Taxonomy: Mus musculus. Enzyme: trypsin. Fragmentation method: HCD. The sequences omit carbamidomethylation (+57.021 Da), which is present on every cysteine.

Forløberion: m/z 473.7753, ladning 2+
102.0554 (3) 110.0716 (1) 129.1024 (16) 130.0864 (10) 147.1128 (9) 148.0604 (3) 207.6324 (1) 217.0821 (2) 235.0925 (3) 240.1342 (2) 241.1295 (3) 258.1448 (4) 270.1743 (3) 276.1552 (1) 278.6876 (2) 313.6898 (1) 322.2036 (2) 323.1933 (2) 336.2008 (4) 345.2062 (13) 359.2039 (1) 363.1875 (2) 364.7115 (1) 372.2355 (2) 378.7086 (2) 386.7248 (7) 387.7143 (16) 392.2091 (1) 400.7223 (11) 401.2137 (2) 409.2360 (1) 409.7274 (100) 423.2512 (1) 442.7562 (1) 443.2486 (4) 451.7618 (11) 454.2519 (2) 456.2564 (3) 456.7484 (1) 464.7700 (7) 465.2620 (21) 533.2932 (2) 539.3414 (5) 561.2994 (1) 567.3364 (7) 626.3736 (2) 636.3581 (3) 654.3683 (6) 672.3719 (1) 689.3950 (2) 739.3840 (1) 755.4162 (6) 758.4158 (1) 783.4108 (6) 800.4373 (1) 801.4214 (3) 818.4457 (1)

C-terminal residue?
Lysine (K).

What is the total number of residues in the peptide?
A total of 8 residues.

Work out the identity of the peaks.
y1 = 147.11; y2 = 276.16; y3 = 363.19; y5 = 533.29; y6 = 689.40; y7++ = 423.25; b6++ = 336.20; b7 = 800.44; b7++ = 400.72; y1-H2O = 129.10; y1-NH3 = 130.09; y2-H2O = 258.14; y6-NH3 = 672.37; b2-NH3 = 241.13; b4-NH3 = 454.25; b5-NH3 = 567.34; b6-NH3 = 654.37; b7-NH3 = 783.41; b7-NH3++ = 392.21; precursor-H2O++ = 464.77; precursor-NH3++ = 465.26; E immonium = 102.06

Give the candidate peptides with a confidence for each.
TRRGLSEK
Est. probability: 99%

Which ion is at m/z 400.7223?
m/z 400.7223, ion b7++, the first 7 residues (TRRGLSE), charge 2+.

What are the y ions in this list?
y1, y2, y3, y5, y6 and y7.